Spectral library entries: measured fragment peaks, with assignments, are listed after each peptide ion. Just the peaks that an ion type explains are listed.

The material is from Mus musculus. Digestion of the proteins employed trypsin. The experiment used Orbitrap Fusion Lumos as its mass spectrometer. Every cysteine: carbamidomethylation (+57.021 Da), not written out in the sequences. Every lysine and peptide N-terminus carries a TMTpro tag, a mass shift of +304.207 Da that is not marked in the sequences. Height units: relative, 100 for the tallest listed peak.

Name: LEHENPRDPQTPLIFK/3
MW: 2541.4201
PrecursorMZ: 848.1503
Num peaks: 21
110.071 52 H immonium
305.216 66 whole tag
390.305 21 a1
418.301 43 b1
451.322 100 y1
537.304 13 internal PQTPL
547.342 51 b2
598.392 69 y2
639.826 14 b8-NH3^2+
648.335 51 b8^2+
684.401 29 b3
711.476 24 y3
811.422 13 b11^2+
813.442 47 b4
865.492 14 y12^2+
916.487 34 b13^2+
921.617 53 y5
927.490 43 b5
973.027 24 b14^2+
1247.785 20 y8
1295.668 36 b8
Assignment confidence: high, 99%

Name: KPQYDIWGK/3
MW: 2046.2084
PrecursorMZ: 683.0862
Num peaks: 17
101.071 22 Q immonium
136.077 18 Y immonium
159.093 26 W immonium
305.217 99 whole tag
369.265 26 b1^2+
451.322 100 y1
481.820 12 b3^2+
504.213 26 internal PQYD
508.347 41 y2
620.869 55 b5^2+
677.390 16 y3-NH3
694.426 40 y3
737.521 31 b1
807.515 18 y4
1085.586 18 y6
1310.727 13 y8
1311.722 18 y8 iso1
Assignment confidence: fairly high, 90%